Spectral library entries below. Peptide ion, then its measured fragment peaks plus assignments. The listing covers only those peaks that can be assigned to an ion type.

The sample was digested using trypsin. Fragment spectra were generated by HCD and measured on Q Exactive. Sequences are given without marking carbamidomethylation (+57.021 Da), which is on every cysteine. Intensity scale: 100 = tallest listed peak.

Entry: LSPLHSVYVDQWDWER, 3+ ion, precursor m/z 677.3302
(490.240,100%) (y3)
(791.345,99%) (y5)
(605.266,92%) (y4)
(159.091,63%) (immonium W)
(1034.430,58%) (y7)
(136.075,57%) (immonium Y)
(175.119,54%) (y1)
(173.128,45%) (a2)
(902.375,43%) (y6-NH3)
(201.123,40%) (b2)
(919.402,38%) (y6)
(697.365,27%) (internal PLHSVY)
(897.478,25%) (b8)
(348.202,21%) (internal PLH)
(304.161,21%) (y2)
(1296.569,19%) (y9)
(534.305,19%) (internal PLHSV)
(244.092,18%) (internal DQ)
(1482.665,18%) (y11)
(716.410,18%) (b7-H2O)
(734.421,17%) (b7)
(225.098,14%) (internal HS)
(235.143,13%) (internal VY-CO)
(548.318,13%) (b5)
(451.201,13%) (y6-H2O++)
(1133.504,12%) (y8)
(617.341,11%) (b6-H2O)
(635.349,11%) (b6)
(1111.582,9%) (b10)
(251.150,9%) (internal LH)
(879.460,9%) (b8-H2O)
(287.133,9%) (y2-NH3)
(1017.407,8%) (y7-NH3)
(263.138,8%) (internal VY)
(215.103,8%) (internal VD)
(1395.641,8%) (y10)
(1239.640,7%) (b11)
(996.544,7%) (b9)
(473.215,7%) (y3-NH3)
ID confidence: near certain